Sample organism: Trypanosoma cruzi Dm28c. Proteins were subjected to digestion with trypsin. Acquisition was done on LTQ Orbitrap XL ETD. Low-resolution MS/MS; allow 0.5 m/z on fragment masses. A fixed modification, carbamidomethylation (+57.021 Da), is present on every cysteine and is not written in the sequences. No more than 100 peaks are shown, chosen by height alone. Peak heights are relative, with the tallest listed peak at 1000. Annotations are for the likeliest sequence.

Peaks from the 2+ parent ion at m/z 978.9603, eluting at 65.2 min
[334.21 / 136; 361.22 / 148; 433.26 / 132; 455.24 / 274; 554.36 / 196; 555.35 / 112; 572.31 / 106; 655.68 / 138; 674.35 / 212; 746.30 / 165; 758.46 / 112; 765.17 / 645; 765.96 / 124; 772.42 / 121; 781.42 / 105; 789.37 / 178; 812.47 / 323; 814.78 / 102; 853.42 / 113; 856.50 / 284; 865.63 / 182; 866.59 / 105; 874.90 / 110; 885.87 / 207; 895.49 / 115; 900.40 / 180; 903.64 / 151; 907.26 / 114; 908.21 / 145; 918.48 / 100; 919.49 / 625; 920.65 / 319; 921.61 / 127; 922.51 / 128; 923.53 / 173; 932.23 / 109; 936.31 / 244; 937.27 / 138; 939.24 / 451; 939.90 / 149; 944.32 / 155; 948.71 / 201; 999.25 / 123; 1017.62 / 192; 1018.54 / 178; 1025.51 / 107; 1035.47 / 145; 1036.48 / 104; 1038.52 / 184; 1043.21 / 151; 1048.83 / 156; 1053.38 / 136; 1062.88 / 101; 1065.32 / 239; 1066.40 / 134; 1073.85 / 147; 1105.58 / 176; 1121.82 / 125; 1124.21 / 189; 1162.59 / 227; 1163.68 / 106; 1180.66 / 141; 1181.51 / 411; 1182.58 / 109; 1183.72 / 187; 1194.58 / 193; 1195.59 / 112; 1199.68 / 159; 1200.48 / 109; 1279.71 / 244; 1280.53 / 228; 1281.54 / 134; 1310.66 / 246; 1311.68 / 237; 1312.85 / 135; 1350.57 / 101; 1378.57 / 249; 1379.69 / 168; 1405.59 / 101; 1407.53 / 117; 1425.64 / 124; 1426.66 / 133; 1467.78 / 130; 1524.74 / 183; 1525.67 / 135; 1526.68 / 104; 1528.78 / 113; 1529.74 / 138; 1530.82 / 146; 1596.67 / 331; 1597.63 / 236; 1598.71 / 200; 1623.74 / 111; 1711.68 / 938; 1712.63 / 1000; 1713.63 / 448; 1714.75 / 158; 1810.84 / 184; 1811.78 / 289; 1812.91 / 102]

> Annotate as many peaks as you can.
334.21: b2+, 361.22: y3+, 433.26: b3+, 746.30: y6-NH3+, 812.47: y13++, 885.87: y14++, 919.49: y7+, 920.65: y7+ 13C, 923.53: b7+, 1038.52: b8+, 1181.51: y9+, 1182.58: y9+ 13C, 1194.58: b9+, 1195.59: b9+ 13C, 1310.66: y10+, 1311.68: y10+ 13C, 1425.64: y11+, 1426.66: y11+ 13C, 1467.78: b11+, 1524.74: y12+, 1525.67: y12+ 13C, 1596.67: b12+, 1597.63: b12+ 13C, 1623.74: y13+, 1711.68: b13+, 1712.63: b13+ 13C, 1810.84: b14+

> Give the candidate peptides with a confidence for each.
WFVVDEFDRCLEDVK
Estimated probability: 0.99

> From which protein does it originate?
RNA helicase (TCDM_04204, V5B1V6), residues 188 to 202.